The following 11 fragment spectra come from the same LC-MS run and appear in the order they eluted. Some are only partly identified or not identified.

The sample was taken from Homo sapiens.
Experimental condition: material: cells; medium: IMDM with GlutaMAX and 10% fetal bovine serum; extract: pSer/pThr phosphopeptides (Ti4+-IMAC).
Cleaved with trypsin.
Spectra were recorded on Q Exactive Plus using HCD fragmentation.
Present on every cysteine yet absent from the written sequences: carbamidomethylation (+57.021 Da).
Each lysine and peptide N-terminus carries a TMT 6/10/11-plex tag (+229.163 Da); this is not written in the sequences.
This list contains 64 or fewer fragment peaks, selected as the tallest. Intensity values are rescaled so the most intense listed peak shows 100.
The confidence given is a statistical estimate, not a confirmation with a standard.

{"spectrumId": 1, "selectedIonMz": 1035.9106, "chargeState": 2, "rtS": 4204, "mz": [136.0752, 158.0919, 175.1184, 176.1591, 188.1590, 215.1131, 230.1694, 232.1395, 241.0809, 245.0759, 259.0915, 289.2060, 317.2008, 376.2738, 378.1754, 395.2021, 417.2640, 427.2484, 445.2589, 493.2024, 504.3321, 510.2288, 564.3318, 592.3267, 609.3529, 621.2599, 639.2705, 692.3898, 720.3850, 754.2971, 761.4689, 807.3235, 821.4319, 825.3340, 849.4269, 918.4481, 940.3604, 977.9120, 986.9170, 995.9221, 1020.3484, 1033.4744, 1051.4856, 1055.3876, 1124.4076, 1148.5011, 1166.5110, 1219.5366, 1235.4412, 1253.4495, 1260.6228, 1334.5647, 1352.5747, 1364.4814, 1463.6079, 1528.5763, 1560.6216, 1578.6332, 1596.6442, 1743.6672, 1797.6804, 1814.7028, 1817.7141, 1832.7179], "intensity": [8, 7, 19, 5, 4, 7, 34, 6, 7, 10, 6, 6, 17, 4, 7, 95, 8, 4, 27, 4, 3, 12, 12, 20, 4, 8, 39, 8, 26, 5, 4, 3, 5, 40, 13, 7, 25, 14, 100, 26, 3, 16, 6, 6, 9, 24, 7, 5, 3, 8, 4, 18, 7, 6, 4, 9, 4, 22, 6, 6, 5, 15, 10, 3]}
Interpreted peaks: 136.0752 Y immonium, 158.0919 y1-NH3, 175.1184 y1, 215.1131 y2-NH3, 230.1694 intact tag, 232.1395 y2, 245.0759 internal DE, 289.2060 a1, 317.2008 b1, 378.1754 y3-NH3, 395.2021 y3, 417.2640 a2, 427.2484 b2-H2O, 445.2589 b2, 493.2024 y4-NH3, 510.2288 y4, 564.3318 a3, 592.3267 b3, 621.2599 y5-H2O, 639.2705 y5, 692.3898 a4, 720.3850 b4, 754.2971 y6, 807.3235 y7-H2O, 821.4319 a5, 825.3340 y7, 849.4269 b5, 918.4481 b6-H3PO4, 940.3604 y8, 986.9170 parent-H3PO4^2, 1033.4744 b7-H3PO4, 1055.3876 y9, 1124.4076 y10-H3PO4, 1148.5011 b8-H3PO4, 1219.5366 b9-H3PO4, 1253.4495 y11-H3PO4, 1334.5647 b10-H3PO4, 1463.6079 b11-H3PO4, 1528.5763 y13-H3PO4, 1578.6332 b12-H3PO4
First choice: SQFQES[Phospho]DDADEDYGR - 99%
Formula: C79[13C]4H121N21[15N]O38P | Matched intensity: 81% | Neutral mass: 2069.807 Da | Peptide ends: one end was not made by the enzyme

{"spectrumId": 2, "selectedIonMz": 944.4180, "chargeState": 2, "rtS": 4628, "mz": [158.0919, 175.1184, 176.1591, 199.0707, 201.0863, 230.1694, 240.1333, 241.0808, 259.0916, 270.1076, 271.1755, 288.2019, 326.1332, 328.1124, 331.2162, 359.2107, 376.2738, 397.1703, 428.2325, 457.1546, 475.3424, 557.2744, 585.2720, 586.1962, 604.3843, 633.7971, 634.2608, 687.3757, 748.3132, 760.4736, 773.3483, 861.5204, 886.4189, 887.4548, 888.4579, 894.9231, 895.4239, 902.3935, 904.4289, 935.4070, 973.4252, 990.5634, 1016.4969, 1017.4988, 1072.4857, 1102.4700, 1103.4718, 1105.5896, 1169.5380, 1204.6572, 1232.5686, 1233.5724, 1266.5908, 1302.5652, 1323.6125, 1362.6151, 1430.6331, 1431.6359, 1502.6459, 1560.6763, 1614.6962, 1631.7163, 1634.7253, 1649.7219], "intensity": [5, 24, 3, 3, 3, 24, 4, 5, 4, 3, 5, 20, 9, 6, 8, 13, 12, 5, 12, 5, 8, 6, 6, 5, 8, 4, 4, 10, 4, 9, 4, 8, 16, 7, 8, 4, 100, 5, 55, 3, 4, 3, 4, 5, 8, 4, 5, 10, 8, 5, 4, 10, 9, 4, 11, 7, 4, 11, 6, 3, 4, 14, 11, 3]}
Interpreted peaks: 158.0919 y1-NH3, 175.1184 y1, 230.1694 intact tag, 271.1755 y2-NH3, 288.2019 y2, 331.2162 a1, 359.2107 b1, 428.2325 b2-H3PO4, 557.2744 b3-H3PO4, 687.3757 y7, 773.3483 b5-H3PO4, 887.4548 y9, 888.4579 y9 isotope, 894.9231 parent-H3PO4^2, 895.4239 parent-H3PO4^2 isotope, 902.3935 b6-H3PO4, 973.4252 b7-H3PO4, 1016.4969 y10, 1017.4988 y10 isotope, 1102.4700 b8-H3PO4, 1103.4718 b8-H3PO4 isotope, 1232.5686 y12, 1233.5724 y12 isotope, 1430.6331 y14-H3PO4, 1431.6359 y14-H3PO4 isotope
First choice: ES[Phospho]ESEEAEAGAAELR picked at isotope +1 - 98%
Formula: C70[13C]4H121N19[15N]O35P | Matched intensity: 50% | Neutral mass: 1886.821 Da (M+1 peak)

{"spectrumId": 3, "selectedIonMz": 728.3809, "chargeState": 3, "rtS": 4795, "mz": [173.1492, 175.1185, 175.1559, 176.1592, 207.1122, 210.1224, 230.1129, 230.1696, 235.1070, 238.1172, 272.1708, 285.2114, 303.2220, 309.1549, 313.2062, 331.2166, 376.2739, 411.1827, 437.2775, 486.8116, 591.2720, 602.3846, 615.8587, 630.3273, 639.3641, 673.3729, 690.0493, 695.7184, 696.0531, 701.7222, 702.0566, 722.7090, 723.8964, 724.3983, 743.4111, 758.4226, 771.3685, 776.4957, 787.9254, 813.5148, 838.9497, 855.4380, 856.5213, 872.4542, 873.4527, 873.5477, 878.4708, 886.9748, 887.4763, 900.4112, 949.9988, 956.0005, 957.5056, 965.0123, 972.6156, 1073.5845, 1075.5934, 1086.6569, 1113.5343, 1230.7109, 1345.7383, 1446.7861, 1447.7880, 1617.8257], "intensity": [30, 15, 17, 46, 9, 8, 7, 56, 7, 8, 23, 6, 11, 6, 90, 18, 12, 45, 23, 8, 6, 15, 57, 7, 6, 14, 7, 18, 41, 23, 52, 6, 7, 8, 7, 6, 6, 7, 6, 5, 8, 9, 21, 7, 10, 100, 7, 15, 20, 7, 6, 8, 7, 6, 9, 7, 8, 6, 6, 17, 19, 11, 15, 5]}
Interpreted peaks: 175.1185 y1, 230.1129 internal TQ, 230.1696 intact tag, 272.1708 y2, 411.1827 b1, 437.2775 y5^2, 486.8116 y6^2, 591.2720 b3-H2O, 602.3846 internal PFK, 615.8587 y9^2, 639.3641 b4-H3PO4, 673.3729 y10^2, 695.7184 parent-H3PO4^3, 696.0531 parent-H3PO4^3 isotope, 722.7090 parent-NH3^3, 723.8964 y11^2, 724.3983 y11^2 isotope, 776.4957 y4, 787.9254 y12^2, 855.4380 b6-H3PO4, 856.5213 y5-NH3, 873.5477 y5, 886.9748 y14^2, 887.4763 y14^2 isotope, 972.6156 y6, 1086.6569 y7, 1113.5343 b9-H3PO4, 1230.7109 y9, 1345.7383 y10, 1446.7861 y11, 1447.7880 y11 isotope
First choice: T[Phospho]PTQTN[Deamidated]GSNVPFKPR - 90%
Formula: C87[13C]8H154N23[15N]2O31P | Matched intensity: 57% | Neutral mass: 2182.121 Da

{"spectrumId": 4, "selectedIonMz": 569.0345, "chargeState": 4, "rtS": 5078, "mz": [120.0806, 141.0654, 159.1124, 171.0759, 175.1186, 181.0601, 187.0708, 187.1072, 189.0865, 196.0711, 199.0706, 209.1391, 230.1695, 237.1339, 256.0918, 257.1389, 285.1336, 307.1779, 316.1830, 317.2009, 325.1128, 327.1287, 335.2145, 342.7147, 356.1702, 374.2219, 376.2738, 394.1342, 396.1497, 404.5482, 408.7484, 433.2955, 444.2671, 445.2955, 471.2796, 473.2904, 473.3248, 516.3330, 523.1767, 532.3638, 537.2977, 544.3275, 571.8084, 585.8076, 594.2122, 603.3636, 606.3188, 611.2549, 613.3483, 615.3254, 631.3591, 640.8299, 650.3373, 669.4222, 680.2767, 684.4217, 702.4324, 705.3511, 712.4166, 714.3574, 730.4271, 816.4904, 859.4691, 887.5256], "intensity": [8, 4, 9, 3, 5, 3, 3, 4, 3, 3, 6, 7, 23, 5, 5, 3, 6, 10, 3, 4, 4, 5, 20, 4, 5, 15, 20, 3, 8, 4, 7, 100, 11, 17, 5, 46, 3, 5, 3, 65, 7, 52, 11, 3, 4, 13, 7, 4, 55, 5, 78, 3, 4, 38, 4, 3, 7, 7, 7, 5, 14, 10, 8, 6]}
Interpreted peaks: 120.0806 F immonium, 159.1124 internal SV-CO, 187.0708 internal GE, 187.1072 internal SV, 209.1391 internal HV-CO, 230.1695 intact tag, 237.1339 internal HV, 257.1389 internal FH-CO, 285.1336 internal FH, 317.2009 b1, 335.2145 y4^2, 356.1702 internal AFH, 374.2219 b2, 376.2738 y1, 408.7484 y5^2, 433.2955 y2, 444.2671 y6^2, 445.2955 a3, 473.2904 b3, 516.3330 a4, 532.3638 y3, 537.2977 y8^2, 544.3275 b4, 571.8084 y9-H3PO4^2, 603.3636 a5, 613.3483 b5-H2O, 615.3254 y10-H3PO4^2, 631.3591 b5, 669.4222 y4, 702.4324 a6, 712.4166 b6-H2O, 730.4271 b6, 816.4904 y5, 859.4691 b7, 887.5256 y6
First choice: SGVASVESSS[Phospho]GEAFHVGK - 85%; SGVASVESS[Phospho]SGEAFHVGK - 10%
Formula: C89[13C]8H156N23[15N]2O35P | Matched intensity: 84% | Neutral mass: 2272.109 Da | Peptide ends: one end was not made by the enzyme

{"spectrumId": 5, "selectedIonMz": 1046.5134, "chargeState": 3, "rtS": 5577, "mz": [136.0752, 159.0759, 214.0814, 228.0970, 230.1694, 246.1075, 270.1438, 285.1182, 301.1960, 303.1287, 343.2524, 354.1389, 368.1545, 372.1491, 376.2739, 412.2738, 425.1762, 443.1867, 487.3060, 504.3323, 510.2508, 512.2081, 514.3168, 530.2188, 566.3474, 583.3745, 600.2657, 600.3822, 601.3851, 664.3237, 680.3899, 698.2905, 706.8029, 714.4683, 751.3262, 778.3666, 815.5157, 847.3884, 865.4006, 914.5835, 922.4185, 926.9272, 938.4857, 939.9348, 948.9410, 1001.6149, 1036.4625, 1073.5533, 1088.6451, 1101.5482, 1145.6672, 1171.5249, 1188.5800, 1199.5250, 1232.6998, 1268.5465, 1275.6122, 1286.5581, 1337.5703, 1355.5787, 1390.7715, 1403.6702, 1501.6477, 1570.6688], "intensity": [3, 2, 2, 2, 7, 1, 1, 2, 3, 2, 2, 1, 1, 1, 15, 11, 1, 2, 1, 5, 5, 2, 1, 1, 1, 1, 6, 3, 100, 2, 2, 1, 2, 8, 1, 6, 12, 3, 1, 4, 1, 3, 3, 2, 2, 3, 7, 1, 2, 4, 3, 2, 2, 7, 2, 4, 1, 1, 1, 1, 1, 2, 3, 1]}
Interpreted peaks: 136.0752 Y immonium, 159.0759 internal AS, 228.0970 internal ASS-H2O, 230.1694 intact tag, 246.1075 internal ASS, 301.1960 y3^2, 303.1287 internal SSGA, 343.2524 b1, 376.2739 y1, 412.2738 b2-H3PO4, 487.3060 y2-NH3, 504.3323 y2, 510.2508 b2, 566.3474 b4-H3PO4, 583.3745 y3-H2O, 601.3851 y3, 664.3237 b4, 680.3899 b5-H3PO4, 714.4683 y4, 778.3666 b5, 815.5157 y5, 847.3884 b6-H2O, 865.4006 b6, 914.5835 y6, 922.4185 b7, 938.4857 b8-H3PO4, 1001.6149 y7, 1036.4625 b8, 1088.6451 y8, 1101.5482 b9-H3PO4, 1145.6672 y9, 1171.5249 a9, 1188.5800 b10-H3PO4, 1199.5250 b9, 1232.6998 y10, 1268.5465 b10-H2O, 1275.6122 b11-H3PO4, 1286.5581 b10, 1355.5787 b11-H2O, 1390.7715 y12, 1403.6702 b13-H3PO4, 1501.6477 b13, 1570.6688 b14-H2O
First choice: LS[Phospho]PGNSGNYSSGASSASASGSSVTIPQK picked at isotope +1 - 99%
Formula: C122[13C]8H213N34[15N]2O51P | Matched intensity: 87% | Neutral mass: 3136.518 Da (M+1 peak)

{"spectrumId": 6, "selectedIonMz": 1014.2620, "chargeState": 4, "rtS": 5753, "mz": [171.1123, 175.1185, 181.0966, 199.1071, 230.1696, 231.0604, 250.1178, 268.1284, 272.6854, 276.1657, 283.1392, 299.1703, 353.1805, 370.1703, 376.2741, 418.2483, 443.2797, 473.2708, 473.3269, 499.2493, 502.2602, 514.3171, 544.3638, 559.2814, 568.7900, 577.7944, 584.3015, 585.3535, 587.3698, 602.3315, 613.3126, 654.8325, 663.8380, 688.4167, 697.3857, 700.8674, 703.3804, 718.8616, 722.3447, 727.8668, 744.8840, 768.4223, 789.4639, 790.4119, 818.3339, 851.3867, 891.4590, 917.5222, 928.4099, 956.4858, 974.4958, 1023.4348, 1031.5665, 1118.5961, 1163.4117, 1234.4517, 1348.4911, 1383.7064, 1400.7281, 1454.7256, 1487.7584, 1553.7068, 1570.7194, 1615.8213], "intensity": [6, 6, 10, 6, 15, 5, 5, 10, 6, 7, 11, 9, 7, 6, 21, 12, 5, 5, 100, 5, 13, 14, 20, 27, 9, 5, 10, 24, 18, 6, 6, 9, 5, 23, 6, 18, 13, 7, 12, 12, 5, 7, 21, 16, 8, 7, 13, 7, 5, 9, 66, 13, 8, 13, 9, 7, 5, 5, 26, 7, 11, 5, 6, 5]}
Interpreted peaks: 171.1123 internal LG, 181.0966 internal TP-H2O, 199.1071 internal TP, 230.1696 intact tag, 283.1392 internal PGQ, 299.1703 internal LGQ, 370.1703 internal QSPG, 376.2741 y1, 418.2483 b2, 473.3269 y2, 499.2493 internal PTATQ, 584.3015 internal PTSLGQ, 587.3698 y3, 602.3315 b4, 688.4167 y4, 700.8674 y11^2, 703.3804 b5, 789.4639 y5, 790.4119 b6, 891.4590 b7, 917.5222 y6, 974.4958 b8-H3PO4, 1031.5665 y7, 1118.5961 y8, 1383.7064 y11-NH3, 1400.7281 y11, 1487.7584 y12, 1570.7194 b13, 1615.8213 y13
First choice: STPSTSTT[Phospho]PTATQPTSLGQLAVQSPGQSNQTTNPK picked at isotope +2 - 75%; STPSTSTTPTAT[Phospho]QPTSLGQLAVQSPGQSNQTTNPK picked at isotope +2 - 10%; STPSTSTTPT[Phospho]ATQPTSLGQLAVQSPGQSNQTTNPK picked at isotope +2 - 5%
Neutral mass: 4053.019 Da (M+2 peak)

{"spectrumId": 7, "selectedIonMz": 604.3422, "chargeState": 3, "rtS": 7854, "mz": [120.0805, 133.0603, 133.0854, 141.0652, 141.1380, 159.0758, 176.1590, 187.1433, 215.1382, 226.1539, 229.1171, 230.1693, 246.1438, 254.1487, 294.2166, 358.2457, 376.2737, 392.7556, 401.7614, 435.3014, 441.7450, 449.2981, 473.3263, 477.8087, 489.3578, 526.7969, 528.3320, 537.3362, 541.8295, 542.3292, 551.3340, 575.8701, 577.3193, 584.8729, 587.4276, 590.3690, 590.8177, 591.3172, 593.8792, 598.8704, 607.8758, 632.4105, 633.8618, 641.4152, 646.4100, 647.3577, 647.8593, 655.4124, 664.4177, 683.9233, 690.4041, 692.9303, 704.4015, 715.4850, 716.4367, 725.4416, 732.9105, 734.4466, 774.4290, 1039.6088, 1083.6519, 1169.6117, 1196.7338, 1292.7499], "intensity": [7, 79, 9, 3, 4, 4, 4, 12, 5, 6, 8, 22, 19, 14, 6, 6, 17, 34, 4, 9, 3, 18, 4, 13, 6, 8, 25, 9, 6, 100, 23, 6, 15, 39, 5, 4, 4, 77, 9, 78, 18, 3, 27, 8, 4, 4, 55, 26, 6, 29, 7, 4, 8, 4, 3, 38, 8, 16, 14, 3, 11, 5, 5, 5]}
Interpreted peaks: 133.0603 y1, 141.0652 internal GT-H2O, 159.0758 internal GT, 187.1433 internal TL-CO, 215.1382 internal TL, 229.1171 y2-NH3, 230.1693 intact tag, 246.1438 y2, 294.2166 b1^2, 358.2457 b2^2, 392.7556 b3-H3PO4^2, 441.7450 b3^2, 449.2981 b4-H3PO4^2, 477.8087 b5-H3PO4^2, 526.7969 b5^2, 542.3292 b6-H3PO4^2, 587.4276 b1, 591.3172 b6^2, 598.8704 b7-H3PO4^2, 647.8593 b7^2, 655.4124 b8-H3PO4^2, 683.9233 b9-H3PO4^2, 704.4015 b8^2, 715.4850 b2, 732.9105 b9^2, 734.4466 b10-H3PO4^2, 774.4290 b10-H2O^2, 1083.6519 b6-H3PO4, 1196.7338 b7-H3PO4
First choice: KQS[Phospho]LGELIGTLN - 99%
Formula: C71[13C]8H138N17[15N]2O26P | Matched intensity: 65% | Neutral mass: 1810.005 Da | Peptide ends: one end was not made by the enzyme

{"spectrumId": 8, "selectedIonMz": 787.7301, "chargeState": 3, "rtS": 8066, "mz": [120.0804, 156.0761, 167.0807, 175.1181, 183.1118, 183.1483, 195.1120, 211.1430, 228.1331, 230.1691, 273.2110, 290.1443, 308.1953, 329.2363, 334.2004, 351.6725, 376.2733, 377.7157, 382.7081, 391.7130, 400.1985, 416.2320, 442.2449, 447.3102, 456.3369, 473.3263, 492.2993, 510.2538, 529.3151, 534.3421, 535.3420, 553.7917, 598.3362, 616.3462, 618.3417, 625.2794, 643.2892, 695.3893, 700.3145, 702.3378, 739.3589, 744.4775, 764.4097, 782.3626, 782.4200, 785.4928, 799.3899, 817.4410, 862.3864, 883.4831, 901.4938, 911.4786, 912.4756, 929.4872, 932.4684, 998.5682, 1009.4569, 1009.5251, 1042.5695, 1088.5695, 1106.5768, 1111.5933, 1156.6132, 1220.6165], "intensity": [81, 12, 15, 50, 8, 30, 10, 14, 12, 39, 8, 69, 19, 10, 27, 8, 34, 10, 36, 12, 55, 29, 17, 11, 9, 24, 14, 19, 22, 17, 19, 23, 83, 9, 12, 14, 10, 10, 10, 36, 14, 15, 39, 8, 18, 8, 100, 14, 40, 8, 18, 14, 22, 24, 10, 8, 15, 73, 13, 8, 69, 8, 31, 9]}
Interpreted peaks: 120.0804 F immonium, 175.1181 y1, 183.1483 internal PL-CO, 195.1120 internal PP, 211.1430 internal PL, 228.1331 internal LN, 230.1691 intact tag, 290.1443 y2, 308.1953 internal PPL, 351.6725 y6^2, 400.1985 y7^2, 416.2320 b2, 510.2538 internal PPSID, 529.3151 b3, 553.7917 y10^2, 598.3362 b4-H3PO4, 625.2794 internal PPSIDD, 695.3893 b5-H3PO4, 702.3378 y6, 782.3626 y7-NH3, 782.4200 b6-H3PO4, 799.3899 y7, 862.3864 b6-H2O, 912.4756 y8, 929.4872 b7-H3PO4, 1009.4569 b7-H2O, 1009.5251 y9, 1042.5695 b8-H3PO4, 1088.5695 y10-H2O, 1106.5768 y10, 1156.6132 b9-H3PO4, 1220.6165 y11
First choice: GELS[Phospho]PSFLNPPLPPSIDDR picked at isotope +1 - 95%
Formula: C100[13C]4H164N24[15N]O35P | Matched intensity: 69% | Neutral mass: 2360.168 Da (M+1 peak)

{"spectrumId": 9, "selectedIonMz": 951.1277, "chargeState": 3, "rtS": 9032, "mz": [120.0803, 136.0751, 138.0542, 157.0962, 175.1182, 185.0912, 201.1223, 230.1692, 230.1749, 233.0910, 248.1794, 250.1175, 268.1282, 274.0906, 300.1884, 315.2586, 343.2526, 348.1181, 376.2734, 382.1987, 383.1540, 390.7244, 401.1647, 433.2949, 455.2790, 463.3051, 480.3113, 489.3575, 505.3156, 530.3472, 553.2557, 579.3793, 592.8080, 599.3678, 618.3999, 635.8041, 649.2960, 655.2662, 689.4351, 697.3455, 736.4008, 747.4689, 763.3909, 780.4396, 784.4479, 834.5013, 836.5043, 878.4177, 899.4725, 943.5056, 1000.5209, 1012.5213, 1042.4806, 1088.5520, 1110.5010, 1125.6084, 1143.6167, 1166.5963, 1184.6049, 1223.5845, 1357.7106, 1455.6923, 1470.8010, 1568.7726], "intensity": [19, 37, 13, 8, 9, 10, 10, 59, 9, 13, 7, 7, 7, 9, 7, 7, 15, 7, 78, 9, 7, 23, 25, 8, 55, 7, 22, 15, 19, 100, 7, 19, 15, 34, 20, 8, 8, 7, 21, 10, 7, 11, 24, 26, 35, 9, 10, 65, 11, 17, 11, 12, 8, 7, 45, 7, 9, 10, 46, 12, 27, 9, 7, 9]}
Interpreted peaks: 136.0751 Y immonium, 157.0962 internal PS-CO, 185.0912 internal PS, 201.1223 internal SL, 230.1692 intact tag, 300.1884 y4-H3PO4^2, 376.2734 y1, 401.1647 internal PSTN[Deamidated], 433.2949 y2, 455.2790 b3-H3PO4, 530.3472 y3, 553.2557 b3, 592.8080 y10-H3PO4^2, 599.3678 y4-H3PO4, 697.3455 y4, 763.3909 b5, 780.4396 b6-H3PO4, 784.4479 y6-H3PO4, 878.4177 b6, 899.4725 y7-H3PO4, 943.5056 b7-H3PO4, 1000.5209 y8-H3PO4, 1110.5010 b8-H2O, 1143.6167 b9-H3PO4, 1184.6049 y10-H3PO4, 1223.5845 b9-H2O, 1357.7106 b11-H3PO4, 1455.6923 b11, 1470.8010 b12-H3PO4, 1568.7726 b12
First choice: VGS[Phospho]PLDYSLVDLPSTN[Deamidated]GQS[Phospho]PGK picked at isotope +1 - 90%
Formula: C113[13C]8H196N26[15N]2O46P2 | Matched intensity: 68% | Neutral mass: 2850.361 Da (M+1 peak)

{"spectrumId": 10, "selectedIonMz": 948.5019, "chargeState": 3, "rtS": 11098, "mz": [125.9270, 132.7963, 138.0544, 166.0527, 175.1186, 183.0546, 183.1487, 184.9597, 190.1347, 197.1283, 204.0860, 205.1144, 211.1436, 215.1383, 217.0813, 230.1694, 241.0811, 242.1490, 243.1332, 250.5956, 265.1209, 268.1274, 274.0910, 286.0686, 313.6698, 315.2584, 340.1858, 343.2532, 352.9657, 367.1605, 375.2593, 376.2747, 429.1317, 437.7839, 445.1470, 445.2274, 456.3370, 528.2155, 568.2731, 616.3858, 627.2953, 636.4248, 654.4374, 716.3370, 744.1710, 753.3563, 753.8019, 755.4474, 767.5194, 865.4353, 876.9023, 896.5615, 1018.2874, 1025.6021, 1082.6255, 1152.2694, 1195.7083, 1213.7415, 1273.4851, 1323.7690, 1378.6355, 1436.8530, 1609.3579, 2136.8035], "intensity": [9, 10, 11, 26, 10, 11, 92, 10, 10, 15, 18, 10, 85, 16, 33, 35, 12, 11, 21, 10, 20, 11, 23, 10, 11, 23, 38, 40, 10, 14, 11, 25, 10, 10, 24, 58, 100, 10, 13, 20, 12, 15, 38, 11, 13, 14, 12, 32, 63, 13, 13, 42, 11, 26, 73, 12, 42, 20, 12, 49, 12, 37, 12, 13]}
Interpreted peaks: 183.1487 internal IP-CO, 197.1283 internal TL-H2O, 211.1436 internal IP, 215.1383 internal TL, 217.0813 y2-H2O, 230.1694 intact tag, 242.1490 internal LQ, 243.1332 internal LE, 315.2584 a1, 340.1858 internal PLE, 343.2532 b1, 445.2274 y4, 456.3370 b2, 627.2953 internal PTLEEG, 636.4248 b4-H2O, 654.4374 b4, 767.5194 b5, 896.5615 b6, 1025.6021 b7, 1082.6255 b8, 1195.7083 b9, 1323.7690 b10, 1436.8530 b11
First choice: IIPTLEEGLQLPS[Phospho]PTATSQLPLES - 65%; IIPTLEEGLQLPSPTATS[Phospho]QLPLES - 10%; IIPTLEEGLQLPSPT[Phospho]ATSQLPLES - 5%; IIPTLEEGLQLPSPTAT[Phospho]SQLPLES - 5%
Neutral mass: 2842.484 Da

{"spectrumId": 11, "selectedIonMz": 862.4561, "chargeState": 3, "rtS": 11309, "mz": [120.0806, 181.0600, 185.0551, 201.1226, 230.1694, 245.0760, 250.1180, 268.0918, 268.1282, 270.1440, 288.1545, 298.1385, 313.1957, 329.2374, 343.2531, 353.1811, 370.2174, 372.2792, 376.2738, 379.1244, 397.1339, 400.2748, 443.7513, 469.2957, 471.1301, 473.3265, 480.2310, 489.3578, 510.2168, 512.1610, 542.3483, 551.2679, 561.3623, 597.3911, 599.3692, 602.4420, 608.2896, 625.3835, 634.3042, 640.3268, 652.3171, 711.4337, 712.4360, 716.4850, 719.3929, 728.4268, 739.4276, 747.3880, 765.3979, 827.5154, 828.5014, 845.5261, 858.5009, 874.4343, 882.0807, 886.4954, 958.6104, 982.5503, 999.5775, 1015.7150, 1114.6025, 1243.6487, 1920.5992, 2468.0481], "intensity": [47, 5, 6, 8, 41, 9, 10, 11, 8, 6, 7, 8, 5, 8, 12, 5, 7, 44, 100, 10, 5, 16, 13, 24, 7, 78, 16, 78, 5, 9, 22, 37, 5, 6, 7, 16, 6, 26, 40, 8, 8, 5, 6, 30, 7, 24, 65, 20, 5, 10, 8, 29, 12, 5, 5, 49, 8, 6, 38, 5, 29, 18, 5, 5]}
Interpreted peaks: 120.0806 F immonium, 230.1694 intact tag, 245.0760 internal DE, 343.2531 b1, 372.2792 a2, 376.2738 y1, 400.2748 b2, 489.3578 y2, 597.3911 a4, 602.4420 y3, 625.3835 b4, 711.4337 a5, 712.4360 a5 isotope, 716.4850 y4, 739.4276 b5, 827.5154 y5-H2O, 828.5014 y5-NH3, 845.5261 y5, 858.5009 a6, 886.4954 b6, 958.6104 y6, 982.5503 b7-NH3, 999.5775 b7, 1114.6025 b8, 1243.6487 b9
First choice: LGPQNFIDETS[Phospho]DIENLLK picked at isotope +1 - 65%; LGPQNFIDET[Phospho]SDIENLLK picked at isotope +1 - 25%
Neutral mass: 2584.346 Da (M+1 peak)